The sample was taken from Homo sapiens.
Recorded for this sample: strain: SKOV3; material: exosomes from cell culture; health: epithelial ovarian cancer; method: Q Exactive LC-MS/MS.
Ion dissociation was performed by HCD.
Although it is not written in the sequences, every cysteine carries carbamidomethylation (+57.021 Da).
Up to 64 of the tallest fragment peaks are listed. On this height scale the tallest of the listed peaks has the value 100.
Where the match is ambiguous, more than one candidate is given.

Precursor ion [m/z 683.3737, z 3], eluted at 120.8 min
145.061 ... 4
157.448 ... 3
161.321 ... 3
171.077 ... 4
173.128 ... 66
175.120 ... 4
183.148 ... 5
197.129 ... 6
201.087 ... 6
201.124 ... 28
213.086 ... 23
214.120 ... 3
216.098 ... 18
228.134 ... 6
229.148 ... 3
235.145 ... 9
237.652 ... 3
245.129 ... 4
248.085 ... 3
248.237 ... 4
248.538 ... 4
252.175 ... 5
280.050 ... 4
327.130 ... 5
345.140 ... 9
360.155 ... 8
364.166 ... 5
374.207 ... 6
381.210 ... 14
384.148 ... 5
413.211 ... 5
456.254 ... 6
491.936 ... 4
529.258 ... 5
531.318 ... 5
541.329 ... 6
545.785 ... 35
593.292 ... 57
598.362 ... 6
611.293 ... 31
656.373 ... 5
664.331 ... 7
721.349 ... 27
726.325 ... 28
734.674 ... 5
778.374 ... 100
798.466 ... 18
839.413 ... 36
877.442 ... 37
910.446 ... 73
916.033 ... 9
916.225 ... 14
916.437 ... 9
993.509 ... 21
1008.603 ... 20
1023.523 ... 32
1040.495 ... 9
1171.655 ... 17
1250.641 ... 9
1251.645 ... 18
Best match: TVLNLKEPLYVGGAPDFSK (confidence 99%)
Molecular formula: C95H150N22O28; Monoisotopic mass: 2047.0990 Da; Matched intensity: 50%; Bonds covered: 10 of 18; Precursor neutral mass: 2047.099 Da; Residues the ladder does not order: T1-V2, L3-L5, K6-E7, P8-L9, P15-D16, F17-K19
Fragment annotation: [(381.210, "y3"), (593.292, "y5"), (664.331, "y6"), (721.349, "y7"), (778.374, "y8"), (877.442, "y9"), (1040.495, "y10"), (1250.641, "y12"), (201.124, "b2"), (541.329, "b5"), (798.466, "b7"), (1008.603, "b9"), (1171.655, "b10"), (173.128, "a2"), (213.086, "int PD"), (214.120, "int VGG"), (228.134, "int LN"), (360.155, "int PDF"), (374.207, "int PLY")]